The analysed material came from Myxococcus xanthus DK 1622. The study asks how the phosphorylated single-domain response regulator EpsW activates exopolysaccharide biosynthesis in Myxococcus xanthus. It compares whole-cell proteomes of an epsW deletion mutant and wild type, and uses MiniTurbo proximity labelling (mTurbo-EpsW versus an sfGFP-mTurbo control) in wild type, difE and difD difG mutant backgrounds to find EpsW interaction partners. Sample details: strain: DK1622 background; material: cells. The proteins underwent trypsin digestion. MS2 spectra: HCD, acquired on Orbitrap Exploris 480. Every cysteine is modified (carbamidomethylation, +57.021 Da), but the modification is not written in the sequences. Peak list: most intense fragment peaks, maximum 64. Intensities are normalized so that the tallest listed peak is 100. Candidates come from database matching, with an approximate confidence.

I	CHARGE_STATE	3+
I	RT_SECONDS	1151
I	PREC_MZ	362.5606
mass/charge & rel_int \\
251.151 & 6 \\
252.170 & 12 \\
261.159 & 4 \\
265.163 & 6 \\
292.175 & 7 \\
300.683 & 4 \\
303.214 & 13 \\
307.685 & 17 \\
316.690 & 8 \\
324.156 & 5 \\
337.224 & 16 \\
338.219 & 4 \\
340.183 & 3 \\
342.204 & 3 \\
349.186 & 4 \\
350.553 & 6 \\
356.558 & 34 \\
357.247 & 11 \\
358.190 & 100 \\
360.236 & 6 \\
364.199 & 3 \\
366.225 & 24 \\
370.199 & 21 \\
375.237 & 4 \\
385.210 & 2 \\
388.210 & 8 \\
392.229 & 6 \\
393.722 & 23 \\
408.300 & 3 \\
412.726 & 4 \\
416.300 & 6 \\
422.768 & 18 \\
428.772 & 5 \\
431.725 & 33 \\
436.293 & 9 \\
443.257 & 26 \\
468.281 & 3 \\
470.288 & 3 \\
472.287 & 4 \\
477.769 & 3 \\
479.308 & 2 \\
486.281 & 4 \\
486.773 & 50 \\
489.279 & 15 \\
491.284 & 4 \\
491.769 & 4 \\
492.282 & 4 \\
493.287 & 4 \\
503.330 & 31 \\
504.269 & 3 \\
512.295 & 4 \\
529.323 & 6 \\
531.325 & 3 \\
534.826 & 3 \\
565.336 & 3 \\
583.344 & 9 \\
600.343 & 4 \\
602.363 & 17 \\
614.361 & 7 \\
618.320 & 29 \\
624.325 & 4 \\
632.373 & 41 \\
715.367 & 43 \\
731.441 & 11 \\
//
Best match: QLLVESLRK, probability 99%
Elemental formula: C48H88N14O14; Monoisotopic mass: 1084.6604 Da; Mass error: -0.4 ppm; Bond coverage: 8 of 8; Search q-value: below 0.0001; Source protein: DNA-binding regulatory protein (MXAN_1709, Q1DBL3); Location: 202-210; Species: Myxococcus xanthus; Neutral mass: 1084.660 Da; Order not fixed by the main ion series: none
Identified fragments: 252.170 y4^2, 303.214 y2, 307.685 y5-18^2, 316.690 y5^2, 337.224 b3-18, 342.204 internal LVE, 356.558 precursor-18^3, 366.225 y6^2, 416.300 y3, 422.768 y7^2, 436.293 b4-18, 470.288 b8^2, 479.308 y8^2, 503.330 y4, 565.336 b5-18, 583.344 b5, 614.361 y5-18, 632.373 y5, 731.441 y6
Further peaks fit a co-eluting peptide: LLFPEEGKR [z=3] - 360.236 y3, 489.279 y4, 600.343 b5, 618.320 y5